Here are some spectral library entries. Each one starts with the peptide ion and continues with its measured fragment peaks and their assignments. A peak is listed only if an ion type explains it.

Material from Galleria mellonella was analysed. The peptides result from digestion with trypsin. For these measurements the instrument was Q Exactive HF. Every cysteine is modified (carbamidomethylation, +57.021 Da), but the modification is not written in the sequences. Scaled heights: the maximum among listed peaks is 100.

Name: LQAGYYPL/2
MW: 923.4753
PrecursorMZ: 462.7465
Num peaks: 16
225.123 4 b2-NH3
229.155 100 y2
242.150 16 b2
257.125 3 int QAG
292.130 23 int AGY
313.188 3 b3
370.213 3 b4
384.156 5 int GYY
392.225 2 y3
420.189 6 int QAGY
455.194 6 int AGYY
505.279 7 a5
516.250 2 b5-NH3
533.271 8 b5
668.341 3 a6
696.331 4 b6
Reliability: 95%